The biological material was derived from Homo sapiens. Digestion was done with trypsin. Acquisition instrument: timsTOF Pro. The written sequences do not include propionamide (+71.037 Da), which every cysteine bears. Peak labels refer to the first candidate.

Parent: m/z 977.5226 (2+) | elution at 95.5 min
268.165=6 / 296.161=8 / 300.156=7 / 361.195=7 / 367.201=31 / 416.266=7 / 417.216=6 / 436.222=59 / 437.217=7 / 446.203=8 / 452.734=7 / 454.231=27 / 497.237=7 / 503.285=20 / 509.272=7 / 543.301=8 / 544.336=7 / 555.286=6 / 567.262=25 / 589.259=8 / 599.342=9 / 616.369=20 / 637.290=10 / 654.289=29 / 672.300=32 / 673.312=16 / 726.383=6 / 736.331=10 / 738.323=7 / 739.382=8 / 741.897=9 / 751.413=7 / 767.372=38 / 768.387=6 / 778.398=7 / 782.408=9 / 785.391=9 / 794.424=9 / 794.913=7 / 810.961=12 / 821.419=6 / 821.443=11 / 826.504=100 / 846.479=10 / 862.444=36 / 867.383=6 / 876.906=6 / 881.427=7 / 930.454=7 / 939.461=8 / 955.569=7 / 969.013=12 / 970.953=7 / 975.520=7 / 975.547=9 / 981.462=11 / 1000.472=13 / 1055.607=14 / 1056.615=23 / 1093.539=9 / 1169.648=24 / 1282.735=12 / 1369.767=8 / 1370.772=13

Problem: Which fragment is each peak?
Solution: y7 (826.504); b5-18 (436.222); b8-18 (767.372); b7 (672.300); b4 (367.201); b7-18 (654.289); b5 (454.231); b6-18 (567.262); y10 (1169.648); y4 (503.285); y5 (616.369); y9 (1055.607); b10 (1000.472); y12+i (1370.772); y11 (1282.735); precursor-17^2 (969.013); y5-17 (599.342); b8 (785.391); y13-18^2 (741.897); y14^2 (794.424); b3 (296.161); y12 (1369.767); b9-18 (881.427); a3 (268.165); y15-17^2 (821.419)

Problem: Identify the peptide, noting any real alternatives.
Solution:
1. (-17.03)-QALASMSLNTQPILNLEK	99%

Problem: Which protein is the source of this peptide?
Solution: MAP kinase-activating death domain protein (MADD, Q8WXG6), residues 430 to 447.

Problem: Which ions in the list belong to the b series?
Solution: b3, b4, b5, b7, b8 and b10.

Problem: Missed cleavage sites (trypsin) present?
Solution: Missed sites: 0.